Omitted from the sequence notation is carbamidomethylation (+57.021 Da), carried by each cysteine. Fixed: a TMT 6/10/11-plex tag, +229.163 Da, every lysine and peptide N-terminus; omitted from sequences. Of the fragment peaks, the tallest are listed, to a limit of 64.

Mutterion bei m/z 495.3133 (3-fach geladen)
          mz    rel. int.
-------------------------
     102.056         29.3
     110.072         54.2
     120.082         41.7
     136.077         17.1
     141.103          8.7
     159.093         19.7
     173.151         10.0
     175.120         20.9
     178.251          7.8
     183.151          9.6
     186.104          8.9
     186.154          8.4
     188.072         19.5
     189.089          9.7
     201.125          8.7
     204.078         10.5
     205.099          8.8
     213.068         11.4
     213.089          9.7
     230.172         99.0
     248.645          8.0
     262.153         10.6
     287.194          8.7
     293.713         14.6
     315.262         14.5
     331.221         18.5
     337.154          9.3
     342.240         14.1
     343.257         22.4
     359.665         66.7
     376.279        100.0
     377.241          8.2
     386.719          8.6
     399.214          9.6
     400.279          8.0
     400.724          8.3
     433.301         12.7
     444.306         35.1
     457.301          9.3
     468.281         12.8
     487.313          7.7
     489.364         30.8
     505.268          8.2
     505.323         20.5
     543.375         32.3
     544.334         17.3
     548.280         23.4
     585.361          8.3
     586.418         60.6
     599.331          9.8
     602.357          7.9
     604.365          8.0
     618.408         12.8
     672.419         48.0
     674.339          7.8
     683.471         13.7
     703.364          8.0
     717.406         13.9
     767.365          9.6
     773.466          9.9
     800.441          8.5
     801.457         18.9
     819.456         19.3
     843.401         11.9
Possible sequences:
- TLVEEPPLK (near certain)
Modified residues: only the fixed ones
Elemental formula: C63[13C]8H120N12[15N]2O19
Precursor mass error: +7.9 ppm
Intensity explained: 43%
Cleavages seen: 8 of 8
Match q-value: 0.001
Protein match: Protein DltD (Dhaf_0168, B8FZF3)
Protein positions: 225-233
Taxon: Desulfitobacterium hafniense
Observed mass: 1482.918 Da
Fragment assignments:
102.056: Imm-E
230.172: tag ion
293.713: y3^2+
331.221: b1
342.240: y4^2+
376.279: y1
444.306: b2
489.364: y2
543.375: b3
586.418: y3
672.419: b4
683.471: y4
773.466: a5
801.457: b5

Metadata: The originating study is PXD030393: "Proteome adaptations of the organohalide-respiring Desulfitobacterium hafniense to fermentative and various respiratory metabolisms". Organism: Desulfitobacterium hafniense DCB-2. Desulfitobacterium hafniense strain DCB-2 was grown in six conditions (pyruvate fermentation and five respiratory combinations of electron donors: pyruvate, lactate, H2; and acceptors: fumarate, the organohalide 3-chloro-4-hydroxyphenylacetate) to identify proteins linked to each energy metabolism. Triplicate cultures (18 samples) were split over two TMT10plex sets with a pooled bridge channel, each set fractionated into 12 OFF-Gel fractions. Sample conditions: strain: DCB-2; material: cells; extract: OFF-Gel peptide fraction; fraction: 02. Enzymatic digestion was performed using trypsin. Mass spectrometer Orbitrap Fusion Lumos, fragmentation HCD.